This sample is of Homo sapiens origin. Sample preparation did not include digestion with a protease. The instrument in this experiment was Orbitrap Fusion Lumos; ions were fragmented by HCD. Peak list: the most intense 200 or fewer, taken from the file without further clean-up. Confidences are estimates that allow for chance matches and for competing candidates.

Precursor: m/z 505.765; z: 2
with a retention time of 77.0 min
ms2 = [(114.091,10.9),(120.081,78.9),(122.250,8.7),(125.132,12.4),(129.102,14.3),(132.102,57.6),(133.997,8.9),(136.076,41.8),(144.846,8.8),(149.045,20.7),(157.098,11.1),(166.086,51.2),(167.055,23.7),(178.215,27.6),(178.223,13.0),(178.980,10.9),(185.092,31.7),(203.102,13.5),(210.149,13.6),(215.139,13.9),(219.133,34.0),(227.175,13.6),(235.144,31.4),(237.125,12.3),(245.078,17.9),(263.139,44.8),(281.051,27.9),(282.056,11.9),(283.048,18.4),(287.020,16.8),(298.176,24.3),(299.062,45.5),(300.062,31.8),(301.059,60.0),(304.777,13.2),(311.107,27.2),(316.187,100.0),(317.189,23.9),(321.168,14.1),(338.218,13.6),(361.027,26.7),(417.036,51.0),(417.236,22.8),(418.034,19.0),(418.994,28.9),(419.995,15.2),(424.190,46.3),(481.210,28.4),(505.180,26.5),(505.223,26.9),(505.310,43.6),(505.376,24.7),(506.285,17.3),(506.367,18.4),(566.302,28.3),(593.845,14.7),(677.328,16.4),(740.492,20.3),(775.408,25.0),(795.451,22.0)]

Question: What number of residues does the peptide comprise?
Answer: 9 residues long.

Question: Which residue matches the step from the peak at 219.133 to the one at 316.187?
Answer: Delta = 97.054; match: proline (P) (residue mass 97.053).

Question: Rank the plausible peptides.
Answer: M[Oxidation]YLGITPSI (very high)

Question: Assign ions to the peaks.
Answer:
m/z 114.091: y1-H2O
m/z 132.102: y1
m/z 136.076: imm. Y
m/z 219.133: y2
m/z 298.176: y3-H2O
m/z 311.107: b2
m/z 316.187: y3
m/z 317.189: y3 13C
m/z 417.236: y4
m/z 424.190: b3
m/z 481.210: b4
m/z 677.328: b6-H2O